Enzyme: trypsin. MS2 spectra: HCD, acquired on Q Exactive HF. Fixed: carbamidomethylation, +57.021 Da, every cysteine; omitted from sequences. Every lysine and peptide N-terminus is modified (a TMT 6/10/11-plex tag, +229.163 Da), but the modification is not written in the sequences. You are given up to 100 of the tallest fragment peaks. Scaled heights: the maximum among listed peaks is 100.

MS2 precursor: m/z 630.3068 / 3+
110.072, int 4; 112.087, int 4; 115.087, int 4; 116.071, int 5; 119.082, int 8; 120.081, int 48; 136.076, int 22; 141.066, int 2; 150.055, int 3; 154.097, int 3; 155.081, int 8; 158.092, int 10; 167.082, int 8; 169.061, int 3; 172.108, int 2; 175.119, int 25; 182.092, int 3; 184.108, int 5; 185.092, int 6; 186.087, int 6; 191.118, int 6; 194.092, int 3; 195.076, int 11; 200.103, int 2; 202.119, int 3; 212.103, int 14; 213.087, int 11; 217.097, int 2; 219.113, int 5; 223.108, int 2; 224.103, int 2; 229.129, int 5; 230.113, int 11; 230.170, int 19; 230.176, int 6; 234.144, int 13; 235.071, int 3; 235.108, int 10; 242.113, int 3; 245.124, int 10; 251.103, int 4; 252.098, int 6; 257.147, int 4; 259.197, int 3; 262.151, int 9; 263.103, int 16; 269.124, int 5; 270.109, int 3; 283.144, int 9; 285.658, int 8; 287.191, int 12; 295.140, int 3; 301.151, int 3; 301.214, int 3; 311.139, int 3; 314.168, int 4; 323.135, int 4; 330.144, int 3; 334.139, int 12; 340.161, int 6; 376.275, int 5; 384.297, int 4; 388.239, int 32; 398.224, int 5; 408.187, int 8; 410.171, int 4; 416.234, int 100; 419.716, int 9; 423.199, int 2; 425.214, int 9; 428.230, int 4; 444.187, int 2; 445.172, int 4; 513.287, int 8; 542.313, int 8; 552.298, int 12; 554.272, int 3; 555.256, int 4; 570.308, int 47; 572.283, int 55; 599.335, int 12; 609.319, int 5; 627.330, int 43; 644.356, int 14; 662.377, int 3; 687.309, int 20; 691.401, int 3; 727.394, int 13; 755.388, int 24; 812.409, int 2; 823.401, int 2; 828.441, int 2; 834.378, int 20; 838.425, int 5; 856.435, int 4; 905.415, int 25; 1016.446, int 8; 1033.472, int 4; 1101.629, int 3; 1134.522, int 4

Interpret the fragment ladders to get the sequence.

For precursor m/z 630.3068 and charge 3+: neutral mass 1887.899 Da.

y ladder (C-terminus first), start = water + proton (19.018):
y1 175.119: +156.101 = R
y2 262.151: +87.032 = S
y3 425.214: +163.063 = Y
y4 572.283: +147.069 = F
y5 687.309: +115.026 = D
y6 834.378: +147.069 = F
y7 905.415: +71.037 = A
y8 1033.472: +128.057 = Q
y9 1134.522: +101.050 = T
Spacing between the final y ion and MH+: 754.38 = residues not identified by this step

b-ion ladder, read starting at the N-terminus, from a single proton (1.007):
b1 287.191: +286.184 = G with the terminal +229.16
b2 416.234: +129.043 = E
b3 513.287: +97.053 = P
b4 570.308: +57.021 = G
b5 627.330: +57.022 = G
b6 755.388: +128.058 = Q
b7 856.435: +101.047 = T

Assigned peptide GEPGGQTQAFDFYSR, theoretical mass 1887.895 Da.

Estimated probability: 99%
Fragment assignments:
  416.23 b2
  572.28 y4
  120.08 imm. F
  570.31 b4
  627.33 b5
  388.24 a2
  175.12 y1
  905.42 y7
  755.39 b6
  136.08 imm. Y
  834.38 y6
  687.31 y5
  230.17 intact tag
  263.10 int FD
  212.10 int PGG
  727.39 a6
  287.19 b1
  599.34 a5
  334.14 int AFD
  552.30 b4-H2O
  230.11 int QT
  235.11 int FD-CO
  245.12 y2-NH3
  158.09 y1-NH3
  262.15 y2
  425.21 y3
  283.14 int FY-CO
  155.08 int PG
  408.19 y3-NH3
  513.29 b3
  1016.45 y8-NH3
  542.31 a4
  191.12 int AF-CO
  186.09 int GQ
  340.16 int PGGQ
  838.43 b7-H2O
  219.11 int AF
  398.22 b2-H2O
  609.32 b5-H2O
  1033.47 y8
  555.26 y4-NH3
  251.10 int YS
  410.17 int FDF
  1134.52 y9
  856.44 b7
  112.09 imm. R-NH3
  259.20 a1
  202.12 int QT-CO
  554.27 y4-H2O
  311.14 int FY
  301.15 int TQA
  200.10 int QA
  828.44 a7
  172.11 int QA-CO
  223.11 int YS-CO